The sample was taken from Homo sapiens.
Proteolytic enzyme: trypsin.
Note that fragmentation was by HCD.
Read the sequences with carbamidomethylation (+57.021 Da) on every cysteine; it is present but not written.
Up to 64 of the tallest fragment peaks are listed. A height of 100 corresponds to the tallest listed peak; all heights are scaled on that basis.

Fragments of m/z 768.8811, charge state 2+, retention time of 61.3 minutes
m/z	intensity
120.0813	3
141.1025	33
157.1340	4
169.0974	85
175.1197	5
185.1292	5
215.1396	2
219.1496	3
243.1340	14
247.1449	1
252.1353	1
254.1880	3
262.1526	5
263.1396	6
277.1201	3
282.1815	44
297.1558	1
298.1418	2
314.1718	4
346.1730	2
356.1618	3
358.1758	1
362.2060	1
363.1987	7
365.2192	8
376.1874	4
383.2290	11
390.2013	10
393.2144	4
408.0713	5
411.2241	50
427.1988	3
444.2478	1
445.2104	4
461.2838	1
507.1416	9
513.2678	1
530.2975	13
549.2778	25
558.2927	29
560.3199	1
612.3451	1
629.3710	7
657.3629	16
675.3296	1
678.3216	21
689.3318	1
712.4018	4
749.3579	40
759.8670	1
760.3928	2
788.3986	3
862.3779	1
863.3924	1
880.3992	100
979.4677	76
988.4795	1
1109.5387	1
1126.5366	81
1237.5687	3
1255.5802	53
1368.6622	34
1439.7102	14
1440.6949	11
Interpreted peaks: {"175.1197": "y(1)", "262.1526": "y(2)", "363.1987": "y(3)", "549.2778": "y(4)", "678.3216": "y(5)", "749.3579": "y(6)", "880.3992": "y(7)", "979.4677": "y(8)", "1126.5366": "y(9)", "1255.5802": "y(10)", "1368.6622": "y(11)", "1439.7102": "y(12)", "169.0974": "b(2)", "282.1815": "b(3)", "411.2241": "b(4)", "558.2927": "b(5)", "657.3629": "b(6)", "788.3986": "b(7)", "988.4795": "b(9)", "346.1730": "y(3)-NH3", "1237.5687": "y(10)-H2O", "393.2144": "b(4)-H2O", "141.1025": "a(2)", "254.1880": "a(3)", "383.2290": "a(4)", "530.2975": "a(5)", "629.3710": "a(6)", "157.1340": "internal-AL-CO", "185.1292": "internal-AL", "215.1396": "internal-LE-CO", "219.1496": "internal-FV-CO", "243.1340": "internal-LE", "247.1449": "internal-FV", "277.1201": "internal-EF", "314.1718": "internal-ALE", "358.1758": "internal-EFV-H2O", "376.1874": "internal-EFV", "390.2013": "internal-LEF", "120.0813": "F immonium"}
First choice: PALEFVMAEWTSR
How sure: 0.99
Modifications: none
Molecular formula: C70H105N17O20S
Monoisotopic mass: 1535.7442 Da
Error: +2.2 ppm
Share of listed intensity explained: 92%
Bond coverage: 12 of 12
Source protein: Importin-9 (IPO9, Q96P70)
Protein's organism: Homo sapiens
Neutral mass: 1535.748 Da